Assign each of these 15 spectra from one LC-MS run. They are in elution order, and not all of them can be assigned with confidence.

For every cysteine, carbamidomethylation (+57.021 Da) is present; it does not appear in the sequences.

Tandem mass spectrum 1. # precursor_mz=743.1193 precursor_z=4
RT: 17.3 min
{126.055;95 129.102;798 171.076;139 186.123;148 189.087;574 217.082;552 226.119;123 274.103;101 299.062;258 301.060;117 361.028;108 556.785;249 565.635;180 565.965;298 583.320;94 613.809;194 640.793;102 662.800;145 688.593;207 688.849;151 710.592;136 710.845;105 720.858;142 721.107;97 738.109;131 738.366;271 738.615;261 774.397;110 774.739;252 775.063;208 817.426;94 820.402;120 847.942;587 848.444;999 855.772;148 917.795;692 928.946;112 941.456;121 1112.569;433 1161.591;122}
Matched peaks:
- 129.102: y1-H2O
- 189.087: a2
- 217.082: b2
- 274.103: b3
- 556.785: y10 2+
- 565.635: y16 3+
- 565.965: y16 3+ M+1
- 583.320: PASQAK internal
- 738.109: precursor-NH3 4+
- 738.366: precursor-NH3 4+ M+1
- 738.615: precursor-NH3 4+ M+2
- 774.397: y22 3+
- 847.942: y16 2+
- 848.444: y16 2+ M+1
- 1112.569: y10
Top hit: SEGEDKPQSEGKPASQAKPESQPRAAEK with an M+3 precursor
Assignment confidence: 0.60

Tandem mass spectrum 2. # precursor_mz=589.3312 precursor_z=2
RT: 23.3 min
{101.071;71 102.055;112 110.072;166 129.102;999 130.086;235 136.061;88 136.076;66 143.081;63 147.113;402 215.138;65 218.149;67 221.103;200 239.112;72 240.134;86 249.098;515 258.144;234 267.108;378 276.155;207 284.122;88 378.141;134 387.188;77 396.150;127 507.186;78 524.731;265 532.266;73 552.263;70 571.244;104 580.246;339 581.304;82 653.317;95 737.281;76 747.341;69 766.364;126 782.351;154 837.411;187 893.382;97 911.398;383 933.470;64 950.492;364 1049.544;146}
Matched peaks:
- 101.071: immonium Q
- 102.055: immonium E
- 129.102: y1-H2O
- 130.086: y1-NH3
- 136.076: immonium Y
- 147.113: y1
- 218.149: y2
- 581.304: y5
- 766.364: y7
- 837.411: y8
- 933.470: y9-NH3
- 950.492: y9
- 1049.544: y10
Top hit: KVLAGQEYAAK
Assignment confidence: 0.99
Monoisotopic mass: 1176.6503 Da
Error: -2.1 ppm
Residues whose order the peaks leave open: G5-Q6, E7-A9

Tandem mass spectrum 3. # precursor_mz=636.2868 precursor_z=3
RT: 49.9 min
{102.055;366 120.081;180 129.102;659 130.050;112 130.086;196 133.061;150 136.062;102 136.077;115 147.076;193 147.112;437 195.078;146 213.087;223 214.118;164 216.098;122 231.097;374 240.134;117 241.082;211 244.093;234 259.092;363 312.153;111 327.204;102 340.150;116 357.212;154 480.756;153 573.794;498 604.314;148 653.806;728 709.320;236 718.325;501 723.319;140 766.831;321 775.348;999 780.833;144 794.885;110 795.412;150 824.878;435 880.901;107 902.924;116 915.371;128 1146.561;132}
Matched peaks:
- 102.055: a1
- 129.102: y1-H2O
- 130.086: y1-NH3
- 147.112: y1
- 214.118: VN internal
- 216.098: NE-CO internal
- 231.097: a2
- 241.082: b2-H2O
- 244.093: NE internal
- 259.092: b2
- 340.150: b3-H2O
- 357.212: y3-NH3
- 480.756: y8 2+
- 573.794: y10 2+
- 653.806: y11 2+
- 709.320: y12-H2O 2+
- 718.325: y12 2+
- 766.831: y13-NH3 2+
- 775.348: y13 2+
- 824.878: y14 2+
- 880.901: y15-NH3 2+
- 1146.561: y10
Top hit: EEVNECGESIDRN(deam)NLK
Assignment confidence: 0.65
Next best: EEVNECGESIDRNN(deam)LK [0.20]

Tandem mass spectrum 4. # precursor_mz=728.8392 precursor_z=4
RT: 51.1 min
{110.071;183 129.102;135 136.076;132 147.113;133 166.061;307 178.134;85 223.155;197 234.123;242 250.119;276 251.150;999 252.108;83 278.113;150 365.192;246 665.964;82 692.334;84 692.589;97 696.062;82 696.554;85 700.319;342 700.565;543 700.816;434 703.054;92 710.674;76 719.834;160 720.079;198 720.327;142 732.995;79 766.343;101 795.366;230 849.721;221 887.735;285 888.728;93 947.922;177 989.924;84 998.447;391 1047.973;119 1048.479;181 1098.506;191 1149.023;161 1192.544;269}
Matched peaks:
- 110.071: immonium H
- 129.102: y1-H2O
- 136.076: immonium Y
- 147.113: y1
- 223.155: a2
- 250.119: NY-CO internal
- 251.150: b2
- 252.108: HN internal
- 278.113: NY internal
- 365.192: b3
- 665.964: y17 3+
- 700.319: y24 4+
- 700.565: y24 4+ M+1
- 700.816: y24 4+ M+2
- 795.366: y21 3+
- 849.721: y22 3+
- 887.735: y23 3+
- 947.922: y16 2+
- 998.447: y17 2+
- 1047.973: y18 2+
- 1048.479: y18 2+ M+1
- 1098.506: y19 2+
- 1149.023: y20 2+
- 1192.544: y21 2+
Top hit: LHNYSTTVTGQNSGRQACIRCEACK with an M+1 precursor
Assignment confidence: 0.90
Monoisotopic mass: 2910.3283 Da
Residues whose order the peaks leave open: G10-C24

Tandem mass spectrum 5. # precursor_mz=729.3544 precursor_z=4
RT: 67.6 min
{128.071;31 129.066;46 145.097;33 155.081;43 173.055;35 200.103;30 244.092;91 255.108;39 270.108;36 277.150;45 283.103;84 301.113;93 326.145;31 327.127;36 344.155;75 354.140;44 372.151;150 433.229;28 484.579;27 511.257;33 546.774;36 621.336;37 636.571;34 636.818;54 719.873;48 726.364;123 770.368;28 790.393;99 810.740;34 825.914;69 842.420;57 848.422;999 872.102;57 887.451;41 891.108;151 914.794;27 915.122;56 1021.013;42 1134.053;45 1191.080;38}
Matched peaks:
- 129.066: AG internal
- 155.081: GP internal
- 173.055: b2
- 200.103: AGA internal
- 244.092: b3
- 283.103: b4-H2O
- 301.113: b4
- 344.155: a5
- 354.140: b5-H2O
- 372.151: b5
- 484.579: y16 3+
- 726.364: y16 2+
- 770.368: y8
- 790.393: y18 2+
- 810.740: y27 3+
- 825.914: y19 2+
- 848.422: y28 3+
- 872.102: y29 3+
- 891.108: y30 3+
- 914.794: y31 3+
- 915.122: y31 3+ M+1
Top hit: GDAGAP(ox)GERGPP(ox)GLAGAP(ox)GLRGGAGPP(ox)GP(ox)EGGK
Assignment confidence: 0.15
Next best: GDAGAP(ox)GERGPP(ox)GLAGAP(ox)GLRGGAGP(ox)P(ox)GPEGGK [0.15]

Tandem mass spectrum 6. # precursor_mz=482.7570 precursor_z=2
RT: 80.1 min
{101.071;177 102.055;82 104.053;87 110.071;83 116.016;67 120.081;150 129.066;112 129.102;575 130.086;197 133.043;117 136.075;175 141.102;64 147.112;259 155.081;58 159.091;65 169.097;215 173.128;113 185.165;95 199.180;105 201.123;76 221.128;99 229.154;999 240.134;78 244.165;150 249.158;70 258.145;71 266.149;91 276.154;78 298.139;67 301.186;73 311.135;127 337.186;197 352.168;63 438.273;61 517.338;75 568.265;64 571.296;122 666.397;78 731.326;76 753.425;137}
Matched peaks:
- 102.055: a1
- 229.154: y2
- 240.134: APA internal
- 266.149: PAP internal
- 311.135: b4-H2O
- 337.186: APAP internal
- 568.265: b7
Top hit: EAAGAPAPAPL
Assignment confidence: 0.60

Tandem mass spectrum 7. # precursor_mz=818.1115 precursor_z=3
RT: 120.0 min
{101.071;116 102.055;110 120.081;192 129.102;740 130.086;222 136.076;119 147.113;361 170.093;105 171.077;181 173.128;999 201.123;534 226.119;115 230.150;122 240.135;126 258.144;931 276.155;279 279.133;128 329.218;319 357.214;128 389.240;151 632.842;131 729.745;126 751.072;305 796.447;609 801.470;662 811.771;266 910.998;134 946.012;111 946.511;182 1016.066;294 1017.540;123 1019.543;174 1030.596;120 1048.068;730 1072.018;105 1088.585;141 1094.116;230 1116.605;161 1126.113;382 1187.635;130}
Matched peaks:
- 101.071: immonium Q
- 102.055: immonium E
- 120.081: immonium F
- 129.102: y1-H2O
- 130.086: y1-NH3
- 147.113: y1
- 173.128: a2
- 201.123: b2
- 230.150: a3
- 240.135: b3-H2O
- 258.144: b3
- 276.155: y2
- 329.218: a4
- 357.214: b4
- 389.240: y3
- 632.842: y11 2+
- 751.072: y21 3+
- 796.447: precursor-CH4SO 3+
- 801.470: y7
- 811.771: precursor-H2O 3+
- 946.012: y17 2+
- 946.511: y17 2+ M+1
- 1016.066: y19-CH4SO 2+
- 1017.540: b10
- 1019.543: y18 2+
- 1030.596: y9
- 1048.068: y19 2+
- 1088.585: b21 2+
- 1116.605: b11
- 1126.113: y21 2+
- 1187.635: b12
Top hit: SLGVGFATRQVASM(ox)TKPTTIIEK with an M+1 precursor
Assignment confidence: 0.99
Monoisotopic mass: 2450.3203 Da
Residues whose order the peaks leave open: S1-L2, A7-Q10, S13-M14, T15-K16, P17-I20

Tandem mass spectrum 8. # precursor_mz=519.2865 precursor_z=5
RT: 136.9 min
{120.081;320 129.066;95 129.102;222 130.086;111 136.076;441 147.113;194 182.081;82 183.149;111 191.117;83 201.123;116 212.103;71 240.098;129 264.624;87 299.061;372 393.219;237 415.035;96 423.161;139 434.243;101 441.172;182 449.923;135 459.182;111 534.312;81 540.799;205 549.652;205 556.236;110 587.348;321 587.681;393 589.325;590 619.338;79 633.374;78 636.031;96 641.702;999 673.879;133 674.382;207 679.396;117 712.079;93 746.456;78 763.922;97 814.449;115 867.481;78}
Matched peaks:
- 129.102: y1-H2O
- 130.086: y1-NH3
- 136.076: immonium Y
- 147.113: y1
- 201.123: IS internal
- 212.103: PGG internal
- 240.098: b2-H2O
- 393.219: y12 3+
- 434.243: y8 2+
- 441.172: b4-H2O
- 459.182: b4
- 540.799: y11 2+
- 549.652: y16 3+
- 556.236: b5
- 587.348: y17 3+
- 587.681: y17 3+ M+1
- 589.325: y12 2+
- 641.702: y18 3+
- 679.396: y19 3+
- 867.481: y8
Top hit: EQNSPIYISRIIPGGVAERHGGLK with an M+1 precursor
Assignment confidence: 0.90
Monoisotopic mass: 2590.3980 Da
Residues whose order the peaks leave open: E1-S4, S9-I12, G14-V16, A17-L23

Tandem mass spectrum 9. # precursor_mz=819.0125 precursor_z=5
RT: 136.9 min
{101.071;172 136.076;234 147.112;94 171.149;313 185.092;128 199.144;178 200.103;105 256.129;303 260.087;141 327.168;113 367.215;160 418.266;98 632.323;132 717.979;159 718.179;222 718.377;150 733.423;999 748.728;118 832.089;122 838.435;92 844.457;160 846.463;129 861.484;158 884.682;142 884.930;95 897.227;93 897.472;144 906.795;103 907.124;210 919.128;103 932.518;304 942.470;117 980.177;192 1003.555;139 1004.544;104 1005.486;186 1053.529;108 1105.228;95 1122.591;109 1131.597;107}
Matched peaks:
- 101.071: immonium Q
- 136.076: immonium Y
- 147.112: y1
- 171.149: a2
- 199.144: b2
- 200.103: AQ internal
- 260.087: SGD internal
- 367.215: y7 2+
- 418.266: y4
- 733.423: y7
- 844.457: y8-NH3
- 861.484: y8
- 919.128: b26 3+
- 932.518: y9
- 1003.555: y10
- 1005.486: b29 3+
- 1122.591: b21-H2O 2+
- 1131.597: b21 2+
Top hit: VVQETVLVEERRVVHASGDASYSAGDSGDAAAQPAFTGIK with an M+3 precursor
Assignment confidence: 0.90
Monoisotopic mass: 4087.0247 Da
Residues whose order the peaks leave open: Q3-S21, Y22-D26, S27-D29, P34-F36, T37-I39

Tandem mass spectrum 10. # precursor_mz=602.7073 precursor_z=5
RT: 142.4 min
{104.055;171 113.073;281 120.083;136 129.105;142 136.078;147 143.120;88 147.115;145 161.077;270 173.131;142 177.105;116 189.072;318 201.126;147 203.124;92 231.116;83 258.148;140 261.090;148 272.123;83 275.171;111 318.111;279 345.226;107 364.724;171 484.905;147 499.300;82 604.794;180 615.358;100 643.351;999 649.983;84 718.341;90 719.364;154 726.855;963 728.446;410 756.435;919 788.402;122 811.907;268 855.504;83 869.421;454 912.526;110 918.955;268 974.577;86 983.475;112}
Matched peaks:
- 261.090: ME internal
- 272.123: VDG internal
- 275.171: y2
- 318.111: GME internal
- 484.905: y12 3+
- 499.300: b5
- 604.794: y10 2+
- 615.358: a7
- 643.351: b7
- 718.341: y12-NH3 2+
- 726.855: y12 2+
- 756.435: b8
- 811.907: y14 2+
- 855.504: b9
- 869.421: y15 2+
- 912.526: b10
- 918.955: y16 2+
- 983.475: y17 2+
Top hit: VRSGVSGIVGMEVDGLPFHNTHAEMIQK with an M+1 precursor
Assignment confidence: 0.99
Monoisotopic mass: 3007.5008 Da
Residues whose order the peaks leave open: V1-V5, S6-G7, G15-L16, P17-F18, H19-I26, Q27-K28

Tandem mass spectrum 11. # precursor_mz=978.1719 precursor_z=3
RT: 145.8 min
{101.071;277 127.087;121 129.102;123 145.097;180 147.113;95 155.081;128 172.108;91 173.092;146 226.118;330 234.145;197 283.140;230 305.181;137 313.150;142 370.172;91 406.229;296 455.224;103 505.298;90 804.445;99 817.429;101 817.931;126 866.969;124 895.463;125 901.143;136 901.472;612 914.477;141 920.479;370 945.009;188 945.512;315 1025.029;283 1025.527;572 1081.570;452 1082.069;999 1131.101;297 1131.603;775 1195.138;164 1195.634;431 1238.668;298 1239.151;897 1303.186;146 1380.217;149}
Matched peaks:
- 101.071: immonium Q
- 129.102: y1-H2O
- 145.097: a2
- 147.113: y1
- 155.081: b2-H2O
- 173.092: b2
- 226.118: PQ internal
- 234.145: y2
- 283.140: GPQ internal
- 305.181: y3
- 313.150: PQS internal
- 370.172: GPQS internal
- 406.229: y4
- 455.224: b5
- 505.298: y5
- 804.445: y8
- 817.429: y15 2+
- 817.931: y15 2+ M+1
- 866.969: y16 2+
- 920.479: y26 3+
- 945.009: y18 2+
- 945.512: y18 2+ M+1
- 1025.029: y19 2+
- 1025.527: y19 2+ M+1
- 1081.570: y20 2+
- 1082.069: y20 2+ M+1
- 1131.101: y21 2+
- 1131.603: y21 2+ M+1
- 1195.634: y22 2+
- 1239.151: y23 2+
- 1380.217: y26 2+
Top hit: TAGPQSQ(deam)VLCGVVMDRSLVQGELVTASK with an M+1 precursor
Assignment confidence: 0.50
Next best: TAGPQSQVLCGVVMDRSLVQGELVTASK with an M+2 precursor [0.35]

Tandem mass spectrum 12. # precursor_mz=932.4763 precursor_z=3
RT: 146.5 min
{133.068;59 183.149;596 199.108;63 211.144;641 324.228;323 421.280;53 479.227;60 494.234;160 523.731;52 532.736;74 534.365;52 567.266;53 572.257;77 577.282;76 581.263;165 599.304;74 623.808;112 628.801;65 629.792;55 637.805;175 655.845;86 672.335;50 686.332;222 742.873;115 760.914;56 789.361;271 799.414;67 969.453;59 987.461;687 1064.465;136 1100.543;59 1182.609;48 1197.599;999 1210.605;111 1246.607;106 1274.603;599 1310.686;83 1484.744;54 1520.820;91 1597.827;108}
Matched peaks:
- 183.149: PI-CO internal
- 199.108: PT internal
- 211.144: PI internal
- 324.228: IPI internal
- 421.280: PIPI internal
- 494.234: y9 2+
- 523.731: b9-H2O 2+
- 532.736: b9 2+
- 534.365: PIPIL internal
- 572.257: b10-H2O 2+
- 577.282: y5
- 581.263: b10 2+
- 599.304: y11 2+
- 628.801: b11-H2O 2+
- 637.805: b11 2+
- 655.845: y12 2+
- 686.332: b12 2+
- 742.873: b13 2+
- 760.914: y14 2+
- 789.361: y7
- 799.414: b14 2+
- 969.453: y9-H2O
- 987.461: y9
- 1064.465: b9
- 1100.543: y10
- 1197.599: y11
- 1210.605: b11-CH4SO
- 1246.607: a11
- 1274.603: b11
- 1310.686: y12
- 1484.744: b13
- 1520.820: y14
- 1597.827: b14
Top hit: LTQDSRM(ox)ESPIPILPLPTPDAETEK with an M+1 precursor
Assignment confidence: 0.90
Monoisotopic mass: 2793.4106 Da
Residues whose order the peaks leave open: L1-S9, P17-T18, P19-D20, A21-K25

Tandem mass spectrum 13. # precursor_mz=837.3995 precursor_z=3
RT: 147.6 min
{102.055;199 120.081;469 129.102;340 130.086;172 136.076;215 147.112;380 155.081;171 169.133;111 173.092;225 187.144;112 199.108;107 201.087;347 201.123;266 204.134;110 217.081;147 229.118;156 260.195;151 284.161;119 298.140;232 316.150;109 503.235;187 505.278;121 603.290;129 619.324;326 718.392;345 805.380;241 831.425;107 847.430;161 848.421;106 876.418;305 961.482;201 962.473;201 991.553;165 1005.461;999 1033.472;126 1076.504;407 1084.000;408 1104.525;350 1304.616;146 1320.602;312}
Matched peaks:
- 102.055: immonium E
- 120.081: immonium F
- 129.102: y1-H2O
- 130.086: y1-NH3
- 147.112: y1
- 173.092: a2
- 201.087: b2
- 201.123: VT internal
- 217.081: TD internal
- 229.118: EV internal
- 260.195: y2
- 298.140: VTD-H2O internal
- 316.150: VTD internal
- 503.235: b9 2+
- 505.278: y4
- 603.290: b11 2+
- 619.324: y5
- 718.392: y6
- 805.380: b7
- 847.430: y7
- 848.421: a8
- 876.418: b8
- 961.482: y8
- 1005.461: b9
- 1076.504: y9
- 1104.525: b10
- 1304.616: y11
- 1320.602: b12
Top hit: AEAERTFAEVTDLDNEVNNMLK with an M+1 precursor
Assignment confidence: 0.99
Monoisotopic mass: 2508.1802 Da
Residues whose order the peaks leave open: A1-E2, A3-F7, N19-M20

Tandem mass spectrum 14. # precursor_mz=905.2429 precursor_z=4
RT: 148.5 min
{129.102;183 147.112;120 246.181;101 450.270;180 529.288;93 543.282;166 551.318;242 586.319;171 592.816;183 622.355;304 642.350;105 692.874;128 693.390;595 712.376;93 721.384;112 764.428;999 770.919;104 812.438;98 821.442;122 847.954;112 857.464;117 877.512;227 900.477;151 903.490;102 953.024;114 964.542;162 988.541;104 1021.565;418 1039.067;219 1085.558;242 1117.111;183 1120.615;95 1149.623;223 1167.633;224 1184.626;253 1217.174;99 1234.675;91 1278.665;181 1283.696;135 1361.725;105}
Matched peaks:
- 129.102: y1-H2O
- 147.112: y1
- 246.181: y2
- 450.270: y4
- 543.282: b11 2+
- 551.318: y5
- 586.319: b5
- 592.816: b12 2+
- 622.355: y6
- 642.350: b13 2+
- 692.874: b14 2+
- 693.390: y7
- 712.376: b15-H2O 2+
- 721.384: b15 2+
- 764.428: y8
- 770.919: b16 2+
- 812.438: b17-H2O 2+
- 821.442: b17 2+
- 847.954: b18-H2O 2+
- 877.512: y9
- 900.477: b8
- 903.490: y19 2+
- 953.024: y20 2+
- 964.542: y10
- 988.541: y21 2+
- 1021.565: y11
- 1039.067: y22 2+
- 1085.558: b11
- 1117.111: y24 2+
- 1120.615: b23 2+
- 1149.623: y13
- 1167.633: y25 2+
- 1184.626: b12
- 1217.174: y26 2+
- 1234.675: b25 2+
- 1278.665: y14
- 1283.696: b13
- 1361.725: b29-H2O 2+
Top hit: TKEQVTNVGGAVVTGVTAVAQKTVEGAGSIAAATGFVK with an M+1 precursor
Assignment confidence: 0.98
Monoisotopic mass: 3615.9472 Da
Residues whose order the peaks leave open: T1-V5, T6-V8, G9-A11, A20-T23, G26-A27, G35-F36

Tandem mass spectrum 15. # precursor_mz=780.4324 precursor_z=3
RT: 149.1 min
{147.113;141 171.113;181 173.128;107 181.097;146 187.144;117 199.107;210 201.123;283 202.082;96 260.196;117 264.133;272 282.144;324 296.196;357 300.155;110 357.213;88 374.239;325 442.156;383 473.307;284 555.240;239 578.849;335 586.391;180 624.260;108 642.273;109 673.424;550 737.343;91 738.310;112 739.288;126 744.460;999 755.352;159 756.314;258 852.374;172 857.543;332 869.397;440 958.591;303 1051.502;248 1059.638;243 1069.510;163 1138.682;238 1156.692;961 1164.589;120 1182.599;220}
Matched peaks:
- 147.113: y1
- 171.113: PT-CO internal
- 173.128: a2
- 181.097: PT-H2O internal
- 199.107: PT internal
- 201.123: b2
- 202.082: SN internal
- 260.196: y2
- 282.144: PTT-H2O internal
- 296.196: b3-H2O
- 300.155: PTT internal
- 357.213: y3-NH3
- 374.239: y3
- 442.156: PDND internal
- 473.307: y4
- 555.240: PDNDL internal
- 578.849: y11 2+
- 586.391: y5
- 642.273: PDNDLS internal
- 673.424: y6
- 737.343: b7-H2O
- 744.460: y7
- 755.352: b7
- 857.543: y8
- 958.591: y9
- 1051.502: b10-H2O
- 1059.638: y10
- 1069.510: b10
- 1138.682: y11-H2O
- 1156.692: y11
- 1164.589: b11-H2O
- 1182.599: b11
Top hit: LSIPDNDLSNLPTTIASLVNLK with an M+1 precursor
Assignment confidence: 0.99
Monoisotopic mass: 2337.2791 Da
Residues whose order the peaks leave open: L1-S2, I3-D7, L8-N10

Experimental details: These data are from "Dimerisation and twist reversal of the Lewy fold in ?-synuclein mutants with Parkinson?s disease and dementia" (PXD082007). organism=Homo sapiens. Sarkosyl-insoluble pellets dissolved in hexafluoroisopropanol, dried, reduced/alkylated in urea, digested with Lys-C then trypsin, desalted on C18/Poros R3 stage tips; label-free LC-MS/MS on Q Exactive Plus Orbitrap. Recorded for this sample: material: brain; extract: sarkosyl-insoluble fraction; method: label-free LC-MS/MS, Q Exactive Plus. Proteins were cut into peptides with trypsin. Dissociation method: HCD.